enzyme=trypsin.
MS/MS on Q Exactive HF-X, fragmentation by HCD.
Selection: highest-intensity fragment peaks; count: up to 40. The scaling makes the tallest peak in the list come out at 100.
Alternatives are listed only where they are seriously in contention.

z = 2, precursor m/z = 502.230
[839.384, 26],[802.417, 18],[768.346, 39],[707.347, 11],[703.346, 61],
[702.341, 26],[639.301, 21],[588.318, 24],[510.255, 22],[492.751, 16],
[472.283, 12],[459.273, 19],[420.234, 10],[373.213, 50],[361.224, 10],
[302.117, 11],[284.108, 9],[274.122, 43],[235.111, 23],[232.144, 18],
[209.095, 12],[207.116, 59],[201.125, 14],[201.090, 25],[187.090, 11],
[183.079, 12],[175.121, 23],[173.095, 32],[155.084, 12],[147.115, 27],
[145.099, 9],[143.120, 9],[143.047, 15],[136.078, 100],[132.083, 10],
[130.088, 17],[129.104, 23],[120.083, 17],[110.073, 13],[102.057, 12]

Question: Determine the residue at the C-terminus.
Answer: Lysine (K).

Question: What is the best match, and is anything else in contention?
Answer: DWDDVPEK (confidence 98%)

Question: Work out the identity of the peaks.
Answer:
ion	m/z
y(3)	373.213
a(2)	274.122
y(1)	147.115
y(6)	702.341
y(1)-H2O	129.104
y(1)-NH3	130.088
y(4)	472.283
Imm-E	102.057
b(2)	302.117
b(2)-H2O	284.108

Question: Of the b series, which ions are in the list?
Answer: b2.

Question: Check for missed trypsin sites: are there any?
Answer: None present.

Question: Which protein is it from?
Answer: Fe-S cluster assembly protein SufB (sufB, A0AAW8RE25, Carnobacterium divergens), residues 90 to 97.